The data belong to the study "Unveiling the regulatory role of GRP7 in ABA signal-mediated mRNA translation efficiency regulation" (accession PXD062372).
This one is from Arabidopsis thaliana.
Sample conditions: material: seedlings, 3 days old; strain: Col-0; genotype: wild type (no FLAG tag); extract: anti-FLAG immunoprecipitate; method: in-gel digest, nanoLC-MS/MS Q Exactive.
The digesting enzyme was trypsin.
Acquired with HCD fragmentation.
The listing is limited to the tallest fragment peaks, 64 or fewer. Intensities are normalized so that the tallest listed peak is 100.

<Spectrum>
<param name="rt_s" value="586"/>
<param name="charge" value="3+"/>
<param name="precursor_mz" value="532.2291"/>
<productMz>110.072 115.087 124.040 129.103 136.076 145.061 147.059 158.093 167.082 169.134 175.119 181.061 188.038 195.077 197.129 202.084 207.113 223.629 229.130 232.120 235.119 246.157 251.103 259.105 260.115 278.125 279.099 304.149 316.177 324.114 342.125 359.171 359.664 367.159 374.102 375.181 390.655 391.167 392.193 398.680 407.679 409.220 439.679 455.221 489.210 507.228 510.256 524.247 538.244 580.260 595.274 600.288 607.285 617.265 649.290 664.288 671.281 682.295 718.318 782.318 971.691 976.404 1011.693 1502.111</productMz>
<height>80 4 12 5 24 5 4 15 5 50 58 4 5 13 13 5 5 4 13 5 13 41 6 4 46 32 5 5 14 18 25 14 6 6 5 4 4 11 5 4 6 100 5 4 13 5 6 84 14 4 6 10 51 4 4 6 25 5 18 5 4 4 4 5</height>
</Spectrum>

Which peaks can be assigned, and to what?
175.119,y1 +R
246.157,y2 +A
409.220,y3 +Y
524.247,y4 +D
671.281,y5 +M[Oxidation]
342.125,b3 +GM[Oxidation]H
538.244,b5 +PV
595.274,b6 +G
682.295,b7 +S
398.680,b8++ +N
158.093,y1-NH3
229.130,y2-NH3
392.193,y3-NH3
507.228,y4-NH3
607.285,y5-CH4SO
782.318,y6-NH3
391.167,y6-H2O++
278.125,b3-CH4SO
324.114,b3-H2O
375.181,b4-CH4SO
664.288,b7-H2O
145.061,int(GS)
169.134,int(PV-CO)
197.129,int(PV)
202.084,int(SN)
235.119,int(HP)
251.103,int(DY-CO)
259.105,int(GSN)
279.099,int(DY)
110.072,imm(H)
136.076,imm(Y)

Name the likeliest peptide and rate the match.
1. GM[Oxidation]HPVGSNQM[Oxidation]DYAR	secure, 99%

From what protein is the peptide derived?
Oleosin family protein (At3g18570, Q9LII2), residues 121 to 134; number of other genes with the same peptide: 1.

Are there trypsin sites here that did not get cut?
Zero missed sites.